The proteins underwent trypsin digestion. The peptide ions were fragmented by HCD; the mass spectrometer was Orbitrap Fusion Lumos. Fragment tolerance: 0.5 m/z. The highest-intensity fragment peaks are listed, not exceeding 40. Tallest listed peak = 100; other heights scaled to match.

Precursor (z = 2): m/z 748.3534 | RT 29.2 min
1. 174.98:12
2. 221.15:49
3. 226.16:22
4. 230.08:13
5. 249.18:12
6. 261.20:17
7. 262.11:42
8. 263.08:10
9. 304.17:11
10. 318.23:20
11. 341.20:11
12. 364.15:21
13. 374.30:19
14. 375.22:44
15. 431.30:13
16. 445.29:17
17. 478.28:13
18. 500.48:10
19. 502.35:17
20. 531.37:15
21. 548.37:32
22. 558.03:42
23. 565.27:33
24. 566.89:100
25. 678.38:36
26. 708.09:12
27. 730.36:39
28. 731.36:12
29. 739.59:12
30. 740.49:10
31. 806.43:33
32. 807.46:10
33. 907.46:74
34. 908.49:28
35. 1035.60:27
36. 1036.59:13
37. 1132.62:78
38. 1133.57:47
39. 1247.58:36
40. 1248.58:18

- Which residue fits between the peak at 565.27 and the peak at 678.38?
  The separation is 113.11, consistent with leucine or isoleucine (L/I) at residue mass 113.08.

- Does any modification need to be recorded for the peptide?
  The answer is no.

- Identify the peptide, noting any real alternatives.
  TFDPQTQLSTDSR (almost certain)

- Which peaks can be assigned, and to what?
  174.98 -> y1 | 221.15 -> a2 | 249.18 -> b2 | 262.11 -> y2 | 364.15 -> b3 | 445.29 -> y8-H2O²⁺ | 478.28 -> y4 | 565.27 -> y5 | 566.89 -> y10²⁺ | 678.38 -> y6 | 739.59 -> parent-H2O²⁺ | 806.43 -> y7 | 807.46 -> y7 M+1 | 907.46 -> y8 | 908.49 -> y8 M+1 | 1035.60 -> y9 | 1036.59 -> y9 M+1 | 1132.62 -> y10 | 1133.57 -> y10 M+1 | 1247.58 -> y11 | 1248.58 -> y11 M+1

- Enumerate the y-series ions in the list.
  y1, y2, y4, y5, y6, y7, y8, y9, y10 and y11.